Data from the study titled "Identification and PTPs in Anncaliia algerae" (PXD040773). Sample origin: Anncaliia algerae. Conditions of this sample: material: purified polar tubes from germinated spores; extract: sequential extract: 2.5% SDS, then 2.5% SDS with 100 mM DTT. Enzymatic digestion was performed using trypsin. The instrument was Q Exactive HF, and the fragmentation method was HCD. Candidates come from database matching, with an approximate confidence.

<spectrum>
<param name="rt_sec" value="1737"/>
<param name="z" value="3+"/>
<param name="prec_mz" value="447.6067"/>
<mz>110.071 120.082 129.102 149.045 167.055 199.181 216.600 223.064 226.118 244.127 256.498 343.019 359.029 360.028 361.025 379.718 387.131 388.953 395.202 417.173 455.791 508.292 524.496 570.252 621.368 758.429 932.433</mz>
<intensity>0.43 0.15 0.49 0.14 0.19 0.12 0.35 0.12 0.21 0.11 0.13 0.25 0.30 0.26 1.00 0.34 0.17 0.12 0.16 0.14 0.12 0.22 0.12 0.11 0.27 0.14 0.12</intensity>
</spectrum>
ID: DKLLLHLIYGR
ID confidence: 0.98
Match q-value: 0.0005 | From protein: Protein transport protein SEC31 (H312_02956, A0A059EXL3) | Residues: 404-414 | Species: Anncaliia algerae | Residues the ladder does not order: D1-K2, Y9-R11
Matched peaks: 110.07 imm(H); 226.12 b2-H2O; 244.13 b2; 379.72 y6^2; 395.20 y3; 508.29 y4; 621.37 y5; 758.43 y6